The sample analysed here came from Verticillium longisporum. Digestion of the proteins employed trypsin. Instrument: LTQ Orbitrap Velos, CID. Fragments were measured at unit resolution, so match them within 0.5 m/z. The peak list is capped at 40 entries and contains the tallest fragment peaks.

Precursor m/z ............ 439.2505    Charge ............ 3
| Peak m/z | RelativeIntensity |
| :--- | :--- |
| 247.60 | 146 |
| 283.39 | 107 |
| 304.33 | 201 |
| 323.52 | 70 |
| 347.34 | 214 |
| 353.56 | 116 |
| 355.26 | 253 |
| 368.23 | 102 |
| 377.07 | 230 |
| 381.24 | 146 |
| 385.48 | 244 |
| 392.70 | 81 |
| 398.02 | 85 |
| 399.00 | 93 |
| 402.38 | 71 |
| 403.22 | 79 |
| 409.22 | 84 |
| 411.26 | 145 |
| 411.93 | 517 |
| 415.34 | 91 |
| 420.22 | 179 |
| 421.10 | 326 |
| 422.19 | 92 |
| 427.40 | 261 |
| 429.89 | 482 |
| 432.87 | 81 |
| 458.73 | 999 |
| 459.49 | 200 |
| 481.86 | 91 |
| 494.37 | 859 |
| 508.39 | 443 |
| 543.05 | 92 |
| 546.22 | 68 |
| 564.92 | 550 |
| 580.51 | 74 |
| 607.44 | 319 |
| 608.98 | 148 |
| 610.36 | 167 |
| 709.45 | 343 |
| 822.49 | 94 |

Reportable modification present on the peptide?
No modification to report.

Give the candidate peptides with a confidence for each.
VGDKPIVLFDGR
Match probability: 0.99

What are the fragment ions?
304.33	y5^2+
347.34	y3
355.26	b7^2+
411.93	b8^2+
458.73	y8^2+
494.37	y4
543.05	b10^2+
580.51	y10^2+
607.44	y5
608.98	y11^2+
610.36	b6
709.45	b7
822.49	b8